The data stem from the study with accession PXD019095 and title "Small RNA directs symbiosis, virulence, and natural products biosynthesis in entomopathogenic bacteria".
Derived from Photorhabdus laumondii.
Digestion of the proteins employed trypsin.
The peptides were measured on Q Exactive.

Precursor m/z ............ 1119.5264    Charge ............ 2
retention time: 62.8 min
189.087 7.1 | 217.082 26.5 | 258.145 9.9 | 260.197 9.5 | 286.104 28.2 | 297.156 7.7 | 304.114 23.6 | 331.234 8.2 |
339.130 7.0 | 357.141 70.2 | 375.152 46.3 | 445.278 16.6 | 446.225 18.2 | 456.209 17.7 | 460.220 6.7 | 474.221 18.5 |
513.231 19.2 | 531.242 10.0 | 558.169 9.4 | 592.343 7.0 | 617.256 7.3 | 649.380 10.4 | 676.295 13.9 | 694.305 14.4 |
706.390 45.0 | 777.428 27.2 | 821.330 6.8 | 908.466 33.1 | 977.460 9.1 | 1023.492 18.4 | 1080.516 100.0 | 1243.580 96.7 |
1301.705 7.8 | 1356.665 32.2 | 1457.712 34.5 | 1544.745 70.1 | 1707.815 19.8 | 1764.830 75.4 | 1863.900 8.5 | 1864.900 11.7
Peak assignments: {"260.197": "y2 +LK", "331.234": "y3 +A", "445.278": "y4 +N", "592.343": "y5 +F", "706.390": "y7 +GG", "777.428": "y8 +A", "908.466": "y9 +M", "1023.492": "y10 +D", "1080.516": "y11 +G", "1243.580": "y12 +Y", "1356.665": "y13 +L", "1457.712": "y14 +T", "1544.745": "y15 +S", "1707.815": "y16 +Y", "1764.830": "y17 +G", "1863.900": "y18 +V", "217.082": "b2 +SE", "304.114": "b3 +S", "375.152": "b4 +A", "474.221": "b5 +V", "531.242": "b6 +G", "694.305": "b7 +Y", "286.104": "b3-H2O", "357.141": "b4-H2O", "456.209": "b5-H2O", "513.231": "b6-H2O", "676.295": "b7-H2O", "977.460": "b10-H2O", "189.087": "a2", "446.225": "a5", "258.145": "int(SAV)", "1864.900": "y18 M+1"}
Candidate: SESAVGYSTLYGDMAGGFNALK
Reliability: 99%
Lower-ranked matches: none
Molecular formula: C98H148N24O34S
Calculated mass: 2237.0310 Da
Bond coverage: 18 of 21
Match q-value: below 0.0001
Source protein: Glutamine-dependent NAD(+) synthetase (nadE, A0A6L9JPN5)
Order not fixed by the main ion series: S1-E2, L21-K22